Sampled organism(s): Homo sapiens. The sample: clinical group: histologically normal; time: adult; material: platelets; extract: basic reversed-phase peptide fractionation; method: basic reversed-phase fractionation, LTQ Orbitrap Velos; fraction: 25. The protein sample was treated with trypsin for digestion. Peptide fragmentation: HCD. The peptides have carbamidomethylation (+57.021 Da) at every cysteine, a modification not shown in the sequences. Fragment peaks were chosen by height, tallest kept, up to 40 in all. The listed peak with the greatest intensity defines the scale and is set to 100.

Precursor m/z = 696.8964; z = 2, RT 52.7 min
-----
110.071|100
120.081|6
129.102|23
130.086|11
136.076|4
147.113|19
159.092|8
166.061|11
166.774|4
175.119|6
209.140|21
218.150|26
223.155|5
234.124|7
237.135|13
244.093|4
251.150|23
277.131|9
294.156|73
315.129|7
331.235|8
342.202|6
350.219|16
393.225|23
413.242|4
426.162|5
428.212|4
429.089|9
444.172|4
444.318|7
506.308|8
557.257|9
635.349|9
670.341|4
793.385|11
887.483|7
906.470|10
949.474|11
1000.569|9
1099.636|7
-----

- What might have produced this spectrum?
  [Carbamyl]-IHVLEAQDLIAK 99%

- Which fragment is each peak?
  * 110.071 = Imm-H
* 129.102 = a1
* 130.086 = y1-NH3
* 147.113 = y1
* 209.140 = int. HV-CO
* 218.150 = y2
* 237.135 = int. HV
* 244.093 = int. QD
* 294.156 = b2
* 315.129 = int. AQD
* 331.235 = y3
* 342.202 = int. VLE
* 350.219 = int. HVL
* 393.225 = b3
* 413.242 = int. VLEA
* 428.212 = int. AQDL
* 444.172 = int. EAQD
* 444.318 = y4
* 506.308 = b4
* 635.349 = b5
* 887.483 = y8
* 949.474 = b8
* 1000.569 = y9
* 1099.636 = y10

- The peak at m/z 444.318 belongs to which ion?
  For m/z 444.318, the assignment is y4: the last 4 residues (LIAK), charge 1+.

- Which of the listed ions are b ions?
  b2, b3, b4, b5 and b8.

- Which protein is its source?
  Extended synaptotagmin-1 (ESYT1, Q9BSJ8), residues 651 to 662.